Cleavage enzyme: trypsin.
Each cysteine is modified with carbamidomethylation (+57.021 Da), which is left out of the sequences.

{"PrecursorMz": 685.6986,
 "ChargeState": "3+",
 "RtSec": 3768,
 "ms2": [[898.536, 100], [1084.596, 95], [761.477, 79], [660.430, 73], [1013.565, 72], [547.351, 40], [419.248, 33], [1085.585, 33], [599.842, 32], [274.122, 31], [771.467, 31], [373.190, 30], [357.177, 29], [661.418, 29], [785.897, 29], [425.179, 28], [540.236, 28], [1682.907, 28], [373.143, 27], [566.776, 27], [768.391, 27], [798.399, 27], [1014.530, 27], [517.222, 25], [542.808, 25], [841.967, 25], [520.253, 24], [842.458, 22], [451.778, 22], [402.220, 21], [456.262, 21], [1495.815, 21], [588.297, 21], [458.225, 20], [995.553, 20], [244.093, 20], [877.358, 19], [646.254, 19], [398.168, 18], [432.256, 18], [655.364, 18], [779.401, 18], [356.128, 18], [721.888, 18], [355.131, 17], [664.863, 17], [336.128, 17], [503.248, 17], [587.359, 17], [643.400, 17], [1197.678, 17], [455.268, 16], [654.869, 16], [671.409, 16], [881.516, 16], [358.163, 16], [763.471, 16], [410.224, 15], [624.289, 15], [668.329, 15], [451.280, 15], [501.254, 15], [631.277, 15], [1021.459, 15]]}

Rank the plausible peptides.
VLCLQDEIADHTLKMLR
Reliability: almost certain, 99%
Competing matches: none

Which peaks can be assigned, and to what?
898.536	y7
1084.596	y9
761.477	y6
660.430	y5
1013.565	y8
547.351	y4
419.248	y3
373.190	b3
357.177	int LQD
425.179	int ADHT
1682.907	y14
542.808	y9++
841.967	y14++
402.220	y3-NH3
995.553	y8-H2O
655.364	y11-NH3++
643.400	y5-NH3
1197.678	y10
654.869	y11-H2O++
881.516	y7-NH3
358.163	int DEI

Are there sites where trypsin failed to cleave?
1, located after K14.

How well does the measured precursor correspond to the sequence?
Against the calculated m/z of 685.6957, the error is +4.2 ppm.